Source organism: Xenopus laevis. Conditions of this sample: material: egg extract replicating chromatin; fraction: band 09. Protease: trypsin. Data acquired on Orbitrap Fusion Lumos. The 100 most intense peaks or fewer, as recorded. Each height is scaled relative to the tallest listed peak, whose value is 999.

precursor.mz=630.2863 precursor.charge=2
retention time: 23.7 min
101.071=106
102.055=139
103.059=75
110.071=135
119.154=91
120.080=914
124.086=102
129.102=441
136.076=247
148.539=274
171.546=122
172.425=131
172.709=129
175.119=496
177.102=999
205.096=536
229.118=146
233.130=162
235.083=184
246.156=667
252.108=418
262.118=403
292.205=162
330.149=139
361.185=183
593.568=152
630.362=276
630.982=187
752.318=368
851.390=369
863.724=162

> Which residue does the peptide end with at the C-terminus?
R (arginine).

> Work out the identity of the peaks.
102.055	imm E
120.080	imm F
175.119	y1+
177.102	a2+
205.096	b2+
229.118	internal VE
246.156	y2+
262.118	b3+
361.185	y3+
752.318	y6+
851.390	y7+

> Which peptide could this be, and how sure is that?
#1 GFGFVEFDDAR (0.99)

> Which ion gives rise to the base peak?
That's a2+ at m/z 177.102, in other words the first 2 residues (GF), charge 1+, minus CO.

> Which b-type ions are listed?
b2 and b3.

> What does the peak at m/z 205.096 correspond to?
For m/z 205.096, the assignment is b2+: the first 2 residues (GF), charge 1+.